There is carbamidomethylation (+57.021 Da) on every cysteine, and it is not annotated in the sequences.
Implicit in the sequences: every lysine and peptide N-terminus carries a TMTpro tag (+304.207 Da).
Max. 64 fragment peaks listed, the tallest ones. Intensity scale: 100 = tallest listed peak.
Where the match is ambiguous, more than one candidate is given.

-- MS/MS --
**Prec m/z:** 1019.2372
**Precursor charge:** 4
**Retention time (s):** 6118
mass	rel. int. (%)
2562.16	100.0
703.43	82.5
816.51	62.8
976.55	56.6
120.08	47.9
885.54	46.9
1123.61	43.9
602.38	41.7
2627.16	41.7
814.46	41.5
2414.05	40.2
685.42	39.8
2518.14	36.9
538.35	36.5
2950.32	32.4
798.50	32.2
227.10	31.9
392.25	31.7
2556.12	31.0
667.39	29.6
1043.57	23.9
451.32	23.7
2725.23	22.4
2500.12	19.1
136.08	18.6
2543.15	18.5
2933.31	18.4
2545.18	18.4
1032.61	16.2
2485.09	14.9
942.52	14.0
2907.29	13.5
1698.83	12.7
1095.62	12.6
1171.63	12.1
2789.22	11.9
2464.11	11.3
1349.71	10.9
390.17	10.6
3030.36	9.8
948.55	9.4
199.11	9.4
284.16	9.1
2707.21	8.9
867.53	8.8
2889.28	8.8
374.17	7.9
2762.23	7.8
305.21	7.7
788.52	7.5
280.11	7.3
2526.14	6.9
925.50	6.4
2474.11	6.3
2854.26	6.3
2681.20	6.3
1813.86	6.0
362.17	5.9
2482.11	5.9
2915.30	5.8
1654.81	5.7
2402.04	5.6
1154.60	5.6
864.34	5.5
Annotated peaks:
ion	m/z
imm(F)	120.08
imm(Y)	136.08
int(PE-CO)	199.11
int(PE)	227.10
intact tag	305.21
int(FPE)	374.17
int(PEY)	390.17
b1	392.25
y1	451.32
y2	538.35
b3	602.38
y3	667.39
b4-H2O	685.42
b4	703.43
a5	788.52
b5-H2O	798.50
y4	814.46
b5	816.51
y5-NH3	925.50
y5	942.52
a6	948.55
b6	976.55
y6	1043.57
a7	1095.62
b7	1123.61
y7-NH3	1154.60
y7	1171.63
b9	1349.71
y13	1813.86
b18	2414.05
b19	2485.09
b20	2556.12
y20	2562.16
b21	2627.16
y21-H2O	2707.21
y21	2725.23
y22	2854.26
y23-H2O	2933.31
ID: SPLTICFPEYPGSNTYEDAAAYIQTQFESK, carrying a calcium ion in place of two protons (+37.947 Da) at an undetermined site (confidence 0.90)
Protein: Guanine nucleotide-binding protein G(o) subunit alpha (Gnao1, P59215)
Organism: Rattus norvegicus

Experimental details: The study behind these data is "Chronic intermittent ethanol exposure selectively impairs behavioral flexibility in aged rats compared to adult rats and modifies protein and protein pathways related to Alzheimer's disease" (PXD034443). Species: Rattus norvegicus. Sample details: material: hippocampus; time: aged (70 weeks old at start); tmt mix: ethanol gavage and water gavage rats; fraction: 17. Protease: trypsin. Recorded on Q Exactive HF.